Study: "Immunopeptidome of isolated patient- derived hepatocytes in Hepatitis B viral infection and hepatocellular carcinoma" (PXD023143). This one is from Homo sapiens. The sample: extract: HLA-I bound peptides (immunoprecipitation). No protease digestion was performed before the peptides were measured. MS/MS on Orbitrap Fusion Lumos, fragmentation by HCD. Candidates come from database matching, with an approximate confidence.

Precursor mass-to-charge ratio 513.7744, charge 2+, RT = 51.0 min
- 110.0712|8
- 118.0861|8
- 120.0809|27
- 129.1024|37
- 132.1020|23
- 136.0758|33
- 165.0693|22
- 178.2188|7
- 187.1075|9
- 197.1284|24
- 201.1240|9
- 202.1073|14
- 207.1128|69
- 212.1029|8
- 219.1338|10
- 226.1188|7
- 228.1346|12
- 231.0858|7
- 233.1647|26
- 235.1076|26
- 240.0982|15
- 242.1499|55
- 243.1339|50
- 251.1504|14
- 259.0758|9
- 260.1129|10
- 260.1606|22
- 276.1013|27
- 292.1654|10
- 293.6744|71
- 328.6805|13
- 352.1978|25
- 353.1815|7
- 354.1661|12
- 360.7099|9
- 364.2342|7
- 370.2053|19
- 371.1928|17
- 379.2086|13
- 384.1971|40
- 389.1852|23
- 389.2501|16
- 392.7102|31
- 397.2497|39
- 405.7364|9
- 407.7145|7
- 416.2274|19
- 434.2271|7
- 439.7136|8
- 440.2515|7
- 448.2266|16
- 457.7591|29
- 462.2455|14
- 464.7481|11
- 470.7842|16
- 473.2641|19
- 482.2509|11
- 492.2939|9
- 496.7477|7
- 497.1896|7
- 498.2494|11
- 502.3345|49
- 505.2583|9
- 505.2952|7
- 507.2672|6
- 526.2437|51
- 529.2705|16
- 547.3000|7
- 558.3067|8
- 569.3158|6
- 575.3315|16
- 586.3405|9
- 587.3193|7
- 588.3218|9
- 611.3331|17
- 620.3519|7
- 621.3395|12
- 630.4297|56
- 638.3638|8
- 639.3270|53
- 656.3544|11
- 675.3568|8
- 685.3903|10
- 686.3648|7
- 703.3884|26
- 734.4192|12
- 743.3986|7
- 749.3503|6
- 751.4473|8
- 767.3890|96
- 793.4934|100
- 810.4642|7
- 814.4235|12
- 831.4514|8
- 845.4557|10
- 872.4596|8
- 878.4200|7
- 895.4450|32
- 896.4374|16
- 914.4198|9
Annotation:
132.1020 → y1 +I
260.1606 → y2 +Q
638.3638 → y5 +HIQ
751.4473 → y6 +I
440.2515 → y7++ +Q
276.1013 → b2 +M[Oxidation]Q
389.1852 → b3 +I
526.2437 → b4 +H
639.3270 → b5 +I
767.3890 → b6 +Q
384.1971 → b6++
895.4450 → b7 +Q
448.2266 → b7++
242.1499 → y2-H2O
243.1339 → y2-NH3
371.1928 → y3-NH3
621.3395 → y5-NH3
734.4192 → y6-NH3
212.1029 → b2-CH4SO
259.0758 → b2-NH3
462.2455 → b4-CH4SO
575.3315 → b5-CH4SO
703.3884 → b6-CH4SO
831.4514 → b7-CH4SO
878.4200 → b7-NH3
439.7136 → b7-NH3++
498.2494 → a4
611.3331 → a5
505.2583 → precursor-NH3++
364.2342 → internal IHI
379.2086 → internal QIH
492.2939 → internal QIHI
507.2672 → internal HIQQ
110.0712 → imm H
Proposed peptide: M[Oxidation]QIHIQQI
Estimated confidence: very high
PTMs: oxidation on M1
Precursor error: +1.4 ppm
Intensity explained: 38%
Protein match: DnaJ homolog subfamily A member 4 (DNAJA4, Q8WW22)
Organism: Homo sapiens
Neutral mass: 1025.534 Da
Residues whose order the peaks leave open: none
Looks chimeric with: SFYKIRTI, 2+, precursor 514.30. Ions: b2 235.1076, y3 389.2501, y4 502.3345, y5 630.4297, y6 793.4934